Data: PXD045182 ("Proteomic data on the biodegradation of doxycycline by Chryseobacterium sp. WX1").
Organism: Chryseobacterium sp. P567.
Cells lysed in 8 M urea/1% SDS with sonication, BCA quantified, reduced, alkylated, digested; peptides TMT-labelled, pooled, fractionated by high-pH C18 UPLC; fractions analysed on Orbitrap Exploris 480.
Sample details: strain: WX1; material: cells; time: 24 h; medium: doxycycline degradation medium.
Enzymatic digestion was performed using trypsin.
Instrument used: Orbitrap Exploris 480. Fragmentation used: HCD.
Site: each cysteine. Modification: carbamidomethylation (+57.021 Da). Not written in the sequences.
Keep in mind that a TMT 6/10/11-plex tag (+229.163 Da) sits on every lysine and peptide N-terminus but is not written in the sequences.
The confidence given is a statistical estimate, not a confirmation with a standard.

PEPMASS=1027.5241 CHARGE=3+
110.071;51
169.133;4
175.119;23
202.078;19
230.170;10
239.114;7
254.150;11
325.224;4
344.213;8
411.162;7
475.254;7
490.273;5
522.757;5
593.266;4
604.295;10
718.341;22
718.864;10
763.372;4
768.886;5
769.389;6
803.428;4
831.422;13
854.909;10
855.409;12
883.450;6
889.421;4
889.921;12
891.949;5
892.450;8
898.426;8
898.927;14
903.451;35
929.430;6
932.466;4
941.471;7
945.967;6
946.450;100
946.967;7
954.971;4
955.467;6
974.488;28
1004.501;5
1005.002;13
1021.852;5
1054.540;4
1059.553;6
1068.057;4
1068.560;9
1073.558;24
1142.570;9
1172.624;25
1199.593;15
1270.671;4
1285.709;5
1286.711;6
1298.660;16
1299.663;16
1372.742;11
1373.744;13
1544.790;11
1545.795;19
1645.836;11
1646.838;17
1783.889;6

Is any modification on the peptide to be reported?
None.

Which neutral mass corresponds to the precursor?
3079.550 Da, calculated as (m/z − 1.00728) × 3.

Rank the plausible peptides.
1. NMENIDPVGVHTGDSIVVAPSQTLSDR	secure, 99%

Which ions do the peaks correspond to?
m/z 175.119: y1
m/z 903.451: y8
m/z 974.488: y9
m/z 1073.558: y10
m/z 1172.624: y11
m/z 1285.709: y12
m/z 1372.742: y13
m/z 1544.790: y15
m/z 1645.836: y16
m/z 891.949: y17(2+)
m/z 1068.057: y21(2+)
m/z 344.213: b1
m/z 475.254: b2
m/z 604.295: b3
m/z 718.341: b4
m/z 831.422: b5
m/z 946.450: b6
m/z 1142.570: b8
m/z 1199.593: b9
m/z 1298.660: b10
m/z 768.886: b12(2+)
m/z 854.909: b14(2+)
m/z 898.426: b15(2+)
m/z 954.971: b16(2+)
m/z 1004.501: b17(2+)
m/z 1059.553: y21-NH3(2+)
m/z 929.430: b6-NH3
m/z 889.421: b15-H2O(2+)
m/z 889.921: b15-NH3(2+)
m/z 945.967: b16-H2O(2+)
m/z 803.428: a5
m/z 1270.671: a10
m/z 1021.852: parent-NH3(3+)
m/z 239.114: internal-HT
m/z 254.150: internal-PVG
m/z 411.162: internal-HTGD
m/z 490.273: internal-PVGVH
m/z 110.071: imm. H
m/z 230.170: cleaved tag
m/z 769.389: b12(2+) isotope
m/z 855.409: b14(2+) isotope
m/z 892.450: y17(2+) isotope
m/z 898.927: b15(2+) isotope
m/z 955.467: b16(2+) isotope
m/z 1068.560: y21(2+) isotope
m/z 1286.711: y12 isotope
m/z 1299.663: b10 isotope
m/z 1373.744: y13 isotope
m/z 1545.795: y15 isotope
m/z 1646.838: y16 isotope